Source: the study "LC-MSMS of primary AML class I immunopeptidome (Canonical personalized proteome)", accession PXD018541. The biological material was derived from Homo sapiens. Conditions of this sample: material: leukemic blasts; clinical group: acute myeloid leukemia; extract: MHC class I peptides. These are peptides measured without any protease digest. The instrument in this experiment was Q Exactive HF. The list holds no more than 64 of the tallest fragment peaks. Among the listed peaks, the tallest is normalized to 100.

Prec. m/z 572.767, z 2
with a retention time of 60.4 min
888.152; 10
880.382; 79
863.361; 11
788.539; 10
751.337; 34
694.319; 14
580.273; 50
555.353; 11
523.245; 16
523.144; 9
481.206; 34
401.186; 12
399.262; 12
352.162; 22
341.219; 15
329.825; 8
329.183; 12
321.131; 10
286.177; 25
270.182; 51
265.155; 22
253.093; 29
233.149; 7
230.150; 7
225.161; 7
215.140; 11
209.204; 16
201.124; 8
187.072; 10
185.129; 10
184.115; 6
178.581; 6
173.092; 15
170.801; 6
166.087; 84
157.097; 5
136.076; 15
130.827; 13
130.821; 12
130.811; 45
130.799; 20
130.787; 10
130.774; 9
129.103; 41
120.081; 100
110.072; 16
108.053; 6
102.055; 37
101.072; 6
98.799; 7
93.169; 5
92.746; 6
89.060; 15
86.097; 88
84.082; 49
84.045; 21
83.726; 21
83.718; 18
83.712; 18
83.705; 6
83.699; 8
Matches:
* DHVEVNGEVF (99%)
Bond coverage: 8 of 9
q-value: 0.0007
Protein match: Inositol hexakisphosphate and diphosphoinositol-pentakisphosphate kinase 2 (PPIP5K2, O43314)
Taxon: Homo sapiens
Neutral mass: 1143.519 Da
Order not shown by the fragments: D1-H2
Assigned peaks: 120.08 (immonium F); 166.09 (y1); 880.38 (b8); 580.27 (b5); 102.06 (immonium E); 751.34 (b7); 481.21 (b4); 253.09 (b2); 352.16 (b3); 265.16 (y2); 84.05 (immonium E-H2O); 110.07 (immonium H); 694.32 (b6); 863.36 (b8-NH3)